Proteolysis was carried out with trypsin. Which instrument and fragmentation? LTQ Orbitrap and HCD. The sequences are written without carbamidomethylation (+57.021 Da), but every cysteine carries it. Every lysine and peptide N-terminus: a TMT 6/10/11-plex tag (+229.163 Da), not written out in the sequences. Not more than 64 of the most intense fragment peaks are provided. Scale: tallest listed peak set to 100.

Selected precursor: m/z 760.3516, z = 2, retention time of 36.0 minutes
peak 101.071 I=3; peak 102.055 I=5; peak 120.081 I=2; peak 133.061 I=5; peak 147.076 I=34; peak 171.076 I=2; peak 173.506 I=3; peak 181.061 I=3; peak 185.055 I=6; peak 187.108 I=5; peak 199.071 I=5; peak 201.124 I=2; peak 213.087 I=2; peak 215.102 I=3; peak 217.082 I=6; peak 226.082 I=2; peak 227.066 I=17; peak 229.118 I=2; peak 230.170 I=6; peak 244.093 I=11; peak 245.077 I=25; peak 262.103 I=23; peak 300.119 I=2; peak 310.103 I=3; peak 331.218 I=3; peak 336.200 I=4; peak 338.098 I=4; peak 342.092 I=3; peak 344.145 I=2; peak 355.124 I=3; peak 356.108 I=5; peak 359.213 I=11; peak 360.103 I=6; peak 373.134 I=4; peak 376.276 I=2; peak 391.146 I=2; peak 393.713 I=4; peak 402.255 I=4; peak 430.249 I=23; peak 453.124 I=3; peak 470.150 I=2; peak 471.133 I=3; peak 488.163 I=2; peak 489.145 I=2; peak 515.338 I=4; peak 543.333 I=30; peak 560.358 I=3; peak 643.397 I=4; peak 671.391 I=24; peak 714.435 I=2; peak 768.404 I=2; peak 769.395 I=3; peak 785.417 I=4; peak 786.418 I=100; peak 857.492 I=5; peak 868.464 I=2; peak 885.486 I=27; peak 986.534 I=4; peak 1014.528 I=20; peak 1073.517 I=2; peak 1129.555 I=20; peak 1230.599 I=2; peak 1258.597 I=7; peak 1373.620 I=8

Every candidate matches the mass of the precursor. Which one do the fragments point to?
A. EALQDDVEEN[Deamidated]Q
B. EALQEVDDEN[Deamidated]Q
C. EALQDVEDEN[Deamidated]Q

Option C. Matched b and y ions: 11 for A, 11 for B and 13 for C.

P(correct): 99%
Peak annotations: y1 at 147.08 | y2 at 262.10 | y3 at 391.15 | b1 at 359.21 | b2 at 430.25 | b3 at 543.33 | b4 at 671.39 | b5 at 786.42 | b6 at 885.49 | b7 at 1014.53 | b8 at 1129.56 | b9 at 1258.60 | b10 at 1373.62 | y2-H2O at 244.09 | y2-NH3 at 245.08 | y3-H2O at 373.13 | y4-H2O at 488.16 | y4-NH3 at 489.15 | b5-H2O at 768.40 | b5-NH3 at 769.40 | b6-NH3 at 868.46 | a1 at 331.22 | a2 at 402.26 | a3 at 515.34 | a4 at 643.40 | a6 at 857.49 | a7 at 986.53 | a9 at 1230.60 | DV-CO internal at 187.11 | VE-CO internal at 201.12 | DV internal at 215.10 | VE internal at 229.12 | DEN[Deamidated]-H2O internal at 342.09 | DVE internal at 344.15 | DEN[Deamidated] internal at 360.10 | imm. Q at 101.07 | imm. E at 102.06 | whole tag at 230.17